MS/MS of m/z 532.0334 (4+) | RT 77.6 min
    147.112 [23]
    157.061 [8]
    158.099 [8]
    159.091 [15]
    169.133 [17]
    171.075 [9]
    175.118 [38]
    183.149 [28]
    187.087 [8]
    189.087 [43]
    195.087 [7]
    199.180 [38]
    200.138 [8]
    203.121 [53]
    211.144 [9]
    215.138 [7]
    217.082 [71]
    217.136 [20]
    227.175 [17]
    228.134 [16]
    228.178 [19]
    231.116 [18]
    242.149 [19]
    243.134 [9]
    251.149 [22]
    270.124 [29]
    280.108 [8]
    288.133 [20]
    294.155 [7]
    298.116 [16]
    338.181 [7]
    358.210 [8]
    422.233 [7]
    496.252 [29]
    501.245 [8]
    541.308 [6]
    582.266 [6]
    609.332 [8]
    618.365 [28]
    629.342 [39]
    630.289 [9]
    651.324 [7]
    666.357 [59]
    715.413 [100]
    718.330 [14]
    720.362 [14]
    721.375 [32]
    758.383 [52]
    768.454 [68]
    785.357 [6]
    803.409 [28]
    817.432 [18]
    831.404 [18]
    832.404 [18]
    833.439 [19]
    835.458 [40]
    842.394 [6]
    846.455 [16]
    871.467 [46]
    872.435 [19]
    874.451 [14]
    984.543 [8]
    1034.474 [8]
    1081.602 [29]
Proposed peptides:
  LQAYHTQTTPLIEYYRK (fairly confident, 90%)
Theoretical neutral mass: 2124.1004 Da
Precursor error: +1.9 ppm
Matched intensity: 16%
Species: Homo sapiens
Observed mass: 2124.104 Da
Residues the ladder does not order: L1-Q2, A3-T9, Y14-R16
Ion assignments: y1 (147.11) | b2 (242.15) | y8^2+ (541.31) | y4 (629.34) | y5 (758.38) | y6 (871.47) | y7 (984.54) | y8 (1081.60)

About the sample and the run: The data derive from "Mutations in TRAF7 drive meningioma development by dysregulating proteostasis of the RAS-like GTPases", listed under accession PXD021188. Biological source: Homo sapiens. Sample details: material: primary meningeal cells; extract: tryptic digest, total proteome. The peptides result from digestion with trypsin. Mass spectrometer used: Q Exactive HF.